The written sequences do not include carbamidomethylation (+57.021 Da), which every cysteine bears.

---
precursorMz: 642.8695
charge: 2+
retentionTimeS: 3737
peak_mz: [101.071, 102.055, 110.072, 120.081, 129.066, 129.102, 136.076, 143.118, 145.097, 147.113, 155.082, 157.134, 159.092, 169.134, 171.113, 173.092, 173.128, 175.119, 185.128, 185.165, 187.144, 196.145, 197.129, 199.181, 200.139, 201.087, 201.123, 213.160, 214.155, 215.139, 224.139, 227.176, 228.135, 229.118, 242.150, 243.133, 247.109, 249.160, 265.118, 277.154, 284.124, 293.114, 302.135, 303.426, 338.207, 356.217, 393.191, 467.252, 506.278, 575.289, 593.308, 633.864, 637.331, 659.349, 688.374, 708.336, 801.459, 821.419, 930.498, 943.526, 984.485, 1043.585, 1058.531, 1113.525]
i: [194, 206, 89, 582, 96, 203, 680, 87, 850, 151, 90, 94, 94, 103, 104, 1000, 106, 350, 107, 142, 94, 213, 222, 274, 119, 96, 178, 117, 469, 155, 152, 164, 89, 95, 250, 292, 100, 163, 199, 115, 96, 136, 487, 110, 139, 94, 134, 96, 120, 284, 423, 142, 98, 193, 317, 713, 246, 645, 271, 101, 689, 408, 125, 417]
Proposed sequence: QILEIISQNAR
Confidence in the match: high
Modifications: none
Formula: C55H97N17O18
Calculated monoisotopic mass: 1283.7197 Da
Intensity explained: 24%
Backbone bonds with an ion: 6 of 10
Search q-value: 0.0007
Residues whose order the peaks leave open: Q1-I2, S7-A10
Identified fragments:
mz,ion
175.119,y1
575.289,y5
688.374,y6
801.459,y7
930.498,y8
1043.585,y9
242.150,b2
224.139,b2-H2O
338.207,b3-NH3
467.252,b4-NH3
101.071,a1
214.155,a2
633.864,precursor-H2O^2+
356.217,ILE internal
102.055,imm. E

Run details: Digest: trypsin. Acquired with HCD fragmentation.